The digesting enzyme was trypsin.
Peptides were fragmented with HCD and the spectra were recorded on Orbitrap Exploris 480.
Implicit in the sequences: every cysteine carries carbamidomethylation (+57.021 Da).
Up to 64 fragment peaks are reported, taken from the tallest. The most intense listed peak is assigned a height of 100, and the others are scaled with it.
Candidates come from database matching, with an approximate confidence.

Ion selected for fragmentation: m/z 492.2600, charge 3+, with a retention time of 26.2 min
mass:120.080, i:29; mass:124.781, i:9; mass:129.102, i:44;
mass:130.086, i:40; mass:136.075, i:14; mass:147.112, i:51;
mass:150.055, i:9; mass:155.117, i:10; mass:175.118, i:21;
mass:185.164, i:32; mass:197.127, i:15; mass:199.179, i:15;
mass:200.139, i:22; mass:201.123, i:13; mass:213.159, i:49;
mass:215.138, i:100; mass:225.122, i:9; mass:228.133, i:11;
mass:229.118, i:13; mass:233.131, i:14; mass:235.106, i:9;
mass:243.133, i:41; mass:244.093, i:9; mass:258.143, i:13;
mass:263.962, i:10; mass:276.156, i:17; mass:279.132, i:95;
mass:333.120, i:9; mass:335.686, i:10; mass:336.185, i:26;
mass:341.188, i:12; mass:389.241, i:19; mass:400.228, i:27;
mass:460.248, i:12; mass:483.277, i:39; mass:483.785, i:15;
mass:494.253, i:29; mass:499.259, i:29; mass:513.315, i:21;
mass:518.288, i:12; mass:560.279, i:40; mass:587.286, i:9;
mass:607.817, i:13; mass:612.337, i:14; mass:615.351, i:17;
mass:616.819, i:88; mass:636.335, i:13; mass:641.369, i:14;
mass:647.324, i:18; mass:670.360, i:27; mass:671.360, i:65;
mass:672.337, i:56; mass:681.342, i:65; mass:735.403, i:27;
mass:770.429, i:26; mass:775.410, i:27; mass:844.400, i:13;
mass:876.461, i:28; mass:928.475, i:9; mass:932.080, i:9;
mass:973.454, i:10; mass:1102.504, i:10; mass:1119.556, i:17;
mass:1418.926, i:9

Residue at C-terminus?
K, lysine.

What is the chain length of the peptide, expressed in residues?
Number of residues: 12.

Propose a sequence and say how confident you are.
IELDQTKEELEK (near certain)

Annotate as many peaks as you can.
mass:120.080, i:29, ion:unknown; mass:124.781, i:9, ion:unknown; mass:129.102, i:44, ion:y1-H2O;
mass:130.086, i:40, ion:y1-NH3; mass:136.075, i:14, ion:unknown; mass:147.112, i:51, ion:y1;
mass:150.055, i:9, ion:unknown; mass:155.117, i:10, ion:unknown; mass:175.118, i:21, ion:unknown;
mass:185.164, i:32, ion:unknown; mass:197.127, i:15, ion:unknown; mass:199.179, i:15, ion:unknown;
mass:200.139, i:22, ion:unknown; mass:201.123, i:13, ion:internal LD-CO; mass:213.159, i:49, ion:unknown;
mass:215.138, i:100, ion:a2; mass:225.122, i:9, ion:b2-H2O; mass:228.133, i:11, ion:unknown;
mass:229.118, i:13, ion:internal LD; mass:233.131, i:14, ion:unknown; mass:235.106, i:9, ion:unknown;
mass:243.133, i:41, ion:b2; mass:244.093, i:9, ion:internal DQ; mass:258.143, i:13, ion:y2-H2O;
mass:263.962, i:10, ion:unknown; mass:276.156, i:17, ion:y2; mass:279.132, i:95, ion:unknown;
mass:333.120, i:9, ion:unknown; mass:335.686, i:10, ion:unknown; mass:336.185, i:26, ion:unknown;
mass:341.188, i:12, ion:unknown; mass:389.241, i:19, ion:y3; mass:400.228, i:27, ion:unknown;
mass:460.248, i:12, ion:unknown; mass:483.277, i:39, ion:unknown; mass:483.785, i:15, ion:unknown;
mass:494.253, i:29, ion:y8-NH3++; mass:499.259, i:29, ion:unknown; mass:513.315, i:21, ion:unknown;
mass:518.288, i:12, ion:y4; mass:560.279, i:40, ion:y9++; mass:587.286, i:9, ion:unknown;
mass:607.817, i:13, ion:y10-H2O++; mass:612.337, i:14, ion:unknown; mass:615.351, i:17, ion:unknown;
mass:616.819, i:88, ion:y10++; mass:636.335, i:13, ion:unknown; mass:641.369, i:14, ion:unknown;
mass:647.324, i:18, ion:y5; mass:670.360, i:27, ion:unknown; mass:671.360, i:65, ion:unknown;
mass:672.337, i:56, ion:y11-H2O++; mass:681.342, i:65, ion:y11++; mass:735.403, i:27, ion:unknown;
mass:770.429, i:26, ion:unknown; mass:775.410, i:27, ion:y6; mass:844.400, i:13, ion:unknown;
mass:876.461, i:28, ion:y7; mass:928.475, i:9, ion:unknown; mass:932.080, i:9, ion:unknown;
mass:973.454, i:10, ion:unknown; mass:1102.504, i:10, ion:y9-NH3; mass:1119.556, i:17, ion:y9;
mass:1418.926, i:9, ion:unknown

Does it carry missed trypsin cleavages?
1, namely after K7.